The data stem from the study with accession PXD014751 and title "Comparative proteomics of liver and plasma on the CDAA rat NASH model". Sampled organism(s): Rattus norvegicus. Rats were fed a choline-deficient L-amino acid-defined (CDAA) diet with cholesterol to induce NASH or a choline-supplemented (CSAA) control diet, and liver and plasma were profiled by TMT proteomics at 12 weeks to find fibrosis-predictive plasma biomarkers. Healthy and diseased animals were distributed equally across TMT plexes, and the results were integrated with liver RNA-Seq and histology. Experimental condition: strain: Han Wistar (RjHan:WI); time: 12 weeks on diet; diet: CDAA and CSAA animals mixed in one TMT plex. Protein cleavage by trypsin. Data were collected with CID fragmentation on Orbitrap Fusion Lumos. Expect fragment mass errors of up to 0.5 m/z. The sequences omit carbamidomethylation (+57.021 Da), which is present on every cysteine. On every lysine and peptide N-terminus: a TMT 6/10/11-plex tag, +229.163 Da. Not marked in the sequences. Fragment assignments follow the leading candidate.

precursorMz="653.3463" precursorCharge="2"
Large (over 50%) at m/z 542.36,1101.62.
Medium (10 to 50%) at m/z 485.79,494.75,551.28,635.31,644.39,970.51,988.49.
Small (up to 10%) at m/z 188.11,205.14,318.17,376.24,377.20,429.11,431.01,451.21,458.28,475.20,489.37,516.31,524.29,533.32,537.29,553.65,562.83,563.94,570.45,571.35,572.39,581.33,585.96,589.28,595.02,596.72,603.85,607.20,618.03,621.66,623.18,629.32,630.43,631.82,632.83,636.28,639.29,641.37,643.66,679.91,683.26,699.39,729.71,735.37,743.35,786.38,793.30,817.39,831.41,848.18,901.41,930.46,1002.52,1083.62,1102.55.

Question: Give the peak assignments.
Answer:
205.14 → y1
318.17 → y2
607.20 → y5
735.37 → y6
458.28 → b2
571.35 → b3
699.39 → b4
786.38 → b5
901.41 → b6
988.49 → b7
1101.62 → b8
589.28 → y5-H2O
831.41 → y7-NH3
930.46 → y8-NH3
970.51 → b7-H2O
1083.62 → b8-H2O
644.39 → parent-H2O^2+
572.39 → b3 iso1
1102.55 → b8 iso1

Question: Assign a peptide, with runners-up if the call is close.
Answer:
1. EVIQSDSLW [very high, 99%]

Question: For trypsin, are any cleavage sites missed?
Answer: Missed cleavages: none.

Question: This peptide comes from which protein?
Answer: Protein disulfide-isomerase A6 (Pdia6, Q63081), residues 38 to 46.

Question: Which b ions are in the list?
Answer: b2, b3, b4, b5, b6, b7 and b8.

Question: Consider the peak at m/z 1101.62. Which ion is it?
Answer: Assignment for m/z 1101.62: b8, i.e. the first 8 residues (EVIQSDSL), charge 1+.